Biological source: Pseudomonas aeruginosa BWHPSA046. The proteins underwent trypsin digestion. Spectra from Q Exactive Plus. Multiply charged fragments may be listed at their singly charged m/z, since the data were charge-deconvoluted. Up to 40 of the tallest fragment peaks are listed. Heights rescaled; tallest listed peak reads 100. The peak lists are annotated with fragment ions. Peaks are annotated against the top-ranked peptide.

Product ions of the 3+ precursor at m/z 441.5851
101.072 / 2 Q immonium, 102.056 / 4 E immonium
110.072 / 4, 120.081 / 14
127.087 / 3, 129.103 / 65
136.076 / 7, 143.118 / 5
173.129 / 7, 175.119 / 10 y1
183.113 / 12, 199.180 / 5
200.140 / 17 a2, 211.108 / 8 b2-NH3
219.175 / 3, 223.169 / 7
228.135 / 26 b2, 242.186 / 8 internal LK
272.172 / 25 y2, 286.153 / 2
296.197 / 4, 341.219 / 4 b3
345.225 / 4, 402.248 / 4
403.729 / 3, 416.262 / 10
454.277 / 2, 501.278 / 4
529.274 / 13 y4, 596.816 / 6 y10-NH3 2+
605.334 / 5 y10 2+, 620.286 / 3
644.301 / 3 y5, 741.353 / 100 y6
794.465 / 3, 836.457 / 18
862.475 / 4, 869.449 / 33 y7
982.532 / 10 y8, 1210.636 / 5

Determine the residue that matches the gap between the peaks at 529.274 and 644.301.
The gap comes to 115.027. The residue that fits is aspartate (D), residue mass 115.027.

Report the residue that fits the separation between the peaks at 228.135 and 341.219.
The observed gap, 113.084, agrees with the residue mass of leucine or isoleucine (L/I), 113.084.

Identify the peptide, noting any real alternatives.
LNILKPDQEPR (prob. 0.99)

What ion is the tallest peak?
The peak at m/z 741.353 is assigned to y6, which represents the last 6 residues (PDQEPR), charge 1+.

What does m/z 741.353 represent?
Peak m/z 741.353 -> y6: the last 6 residues (PDQEPR), charge 1+.

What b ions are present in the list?
b2 and b3.

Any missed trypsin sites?
None present.